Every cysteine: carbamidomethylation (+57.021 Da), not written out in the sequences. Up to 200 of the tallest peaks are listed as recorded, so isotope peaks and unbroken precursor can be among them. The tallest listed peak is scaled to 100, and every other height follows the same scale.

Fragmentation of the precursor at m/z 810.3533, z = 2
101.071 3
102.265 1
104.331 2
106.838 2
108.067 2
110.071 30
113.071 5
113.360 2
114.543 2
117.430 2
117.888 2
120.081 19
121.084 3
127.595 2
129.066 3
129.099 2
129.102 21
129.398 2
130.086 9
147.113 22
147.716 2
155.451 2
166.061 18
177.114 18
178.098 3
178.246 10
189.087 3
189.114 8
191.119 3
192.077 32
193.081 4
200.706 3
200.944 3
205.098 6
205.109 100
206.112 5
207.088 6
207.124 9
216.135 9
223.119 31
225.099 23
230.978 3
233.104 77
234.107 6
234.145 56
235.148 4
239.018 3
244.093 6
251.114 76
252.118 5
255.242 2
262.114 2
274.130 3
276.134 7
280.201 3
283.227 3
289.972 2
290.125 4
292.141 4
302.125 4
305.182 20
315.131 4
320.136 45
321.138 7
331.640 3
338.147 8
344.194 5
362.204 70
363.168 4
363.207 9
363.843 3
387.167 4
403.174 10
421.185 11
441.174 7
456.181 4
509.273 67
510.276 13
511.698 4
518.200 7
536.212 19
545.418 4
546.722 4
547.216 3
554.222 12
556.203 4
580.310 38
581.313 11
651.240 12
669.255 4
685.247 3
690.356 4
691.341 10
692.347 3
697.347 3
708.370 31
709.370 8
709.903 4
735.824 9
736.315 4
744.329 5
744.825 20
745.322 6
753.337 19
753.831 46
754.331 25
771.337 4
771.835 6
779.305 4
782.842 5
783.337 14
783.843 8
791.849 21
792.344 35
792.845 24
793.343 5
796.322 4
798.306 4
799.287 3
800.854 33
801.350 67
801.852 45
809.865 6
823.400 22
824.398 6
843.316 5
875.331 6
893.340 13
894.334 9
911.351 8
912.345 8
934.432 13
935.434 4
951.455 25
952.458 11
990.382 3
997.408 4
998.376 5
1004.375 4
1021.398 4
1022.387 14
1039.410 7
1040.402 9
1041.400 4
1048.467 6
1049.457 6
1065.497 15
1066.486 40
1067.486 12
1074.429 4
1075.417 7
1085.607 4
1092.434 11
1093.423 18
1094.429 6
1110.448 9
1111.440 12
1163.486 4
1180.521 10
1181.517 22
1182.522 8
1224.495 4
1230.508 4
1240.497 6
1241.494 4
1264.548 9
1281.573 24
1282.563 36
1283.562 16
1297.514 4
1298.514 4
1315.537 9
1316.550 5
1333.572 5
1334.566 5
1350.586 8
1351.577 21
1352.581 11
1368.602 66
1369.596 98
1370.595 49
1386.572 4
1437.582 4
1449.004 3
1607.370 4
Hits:
1. (+43.01)-AHSTDNQDQAFGASK (prob. 0.90)
Mods: carbamylation on the N-terminus
Elemental formula: C65H98N22O27
Monoisotopic mass: 1618.6972 Da
Precursor mass error: -3.2 ppm
Explained intensity: 51%
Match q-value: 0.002
Neutral mass: 1618.692 Da
Order taken from the database: none
Labelled peaks: 101.071 imm. Q; 110.071 imm. H; 120.081 imm. F; 121.084 imm. F isotope; 129.066 GA internal; 129.102 y1-H2O; 130.086 y1-NH3; 147.113 y1; 189.087 ST internal; 205.098 FG internal; 207.088 HS-H2O internal; 216.135 y2-H2O; 225.099 HS internal; 234.145 y2; 235.148 y2 isotope; 244.093 QD internal; 276.134 AFG internal; 305.182 y3; 315.131 DQA internal; 344.194 y4-H2O; 362.204 y4; 363.168 FGAS internal; 363.207 y4 isotope; 441.174 HSTD internal; 509.273 y5; 510.276 y5 isotope; 511.698 b9-H2O 2+; 547.216 b10-H2O 2+; 580.310 y6; 581.313 y6 isotope; 669.255 b6; 690.356 y7-H2O; 691.341 y7-NH3; 692.347 y7-NH3 isotope; 708.370 y7; 709.370 y7 isotope; 744.329 y14-H2O 2+; 744.825 y14-NH3 2+; 745.322 y14-NH3 2+ isotope; 753.337 y14 2+; 779.305 b7-H2O; 801.350 precursor-H2O 2+; 801.852 precursor-H2O 2+ isotope; 823.400 y8; 824.398 y8 isotope; 934.432 y9-NH3; 935.434 y9-NH3 isotope; 951.455 y9; 952.458 y9 isotope; 1022.387 b9-H2O; 1040.402 b9; 1041.400 b9 isotope; 1048.467 y10-NH3; 1065.497 y10; 1093.423 b10-H2O; 1094.429 b10-H2O isotope; 1111.440 b10; 1180.521 y11; 1240.497 b11-H2O; 1241.494 b11-H2O isotope; 1264.548 y12-NH3; 1281.573 y12; 1297.514 b12-H2O; 1298.514 b12-NH3; 1315.537 b12; 1316.550 b12 isotope; 1350.586 y13-H2O; 1351.577 y13-NH3; 1352.581 y13-NH3 isotope; 1368.602 y13; 1369.596 y13 isotope; 1370.595 y13 2nd isotope; 1386.572 b13

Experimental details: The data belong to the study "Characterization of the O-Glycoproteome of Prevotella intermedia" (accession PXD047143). In terms of species, the sample is from Prevotella intermedia ATCC 25611 = DSM 20706. Sample details: strain: ATCC 25611. Proteolysis was carried out with trypsin. The instrument used was Orbitrap Fusion Lumos.